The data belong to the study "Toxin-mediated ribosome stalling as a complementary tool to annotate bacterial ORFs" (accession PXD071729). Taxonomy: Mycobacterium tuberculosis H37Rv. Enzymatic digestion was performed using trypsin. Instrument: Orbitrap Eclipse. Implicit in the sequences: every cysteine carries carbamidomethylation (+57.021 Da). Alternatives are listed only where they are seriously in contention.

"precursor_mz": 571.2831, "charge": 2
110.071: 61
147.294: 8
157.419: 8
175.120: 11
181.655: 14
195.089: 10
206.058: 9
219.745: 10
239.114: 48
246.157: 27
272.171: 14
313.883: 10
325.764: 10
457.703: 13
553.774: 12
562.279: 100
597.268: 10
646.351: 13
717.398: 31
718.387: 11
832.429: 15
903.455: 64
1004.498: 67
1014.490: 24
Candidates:
  HTADATVAEAR	secure, 99%
Elemental formula: C46H76N16O18 | Matched intensity: 74% | Bond coverage: 8 of 10 | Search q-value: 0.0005 | Protein: Cell wall synthesis protein Wag31 (wag31, P9WMU1) | Location: 145-155 | Neutral mass: 1140.552 Da | Order not fixed by the main ion series: V7-E9
What each peak is: imm H = 110.071, y1 = 175.120, b2 = 239.114, y2 = 246.157, prec-H2O²⁺ = 562.279, b6 = 597.268, y6 = 646.351, y7 = 717.398, y8 = 832.429, y9 = 903.455, y10 = 1004.498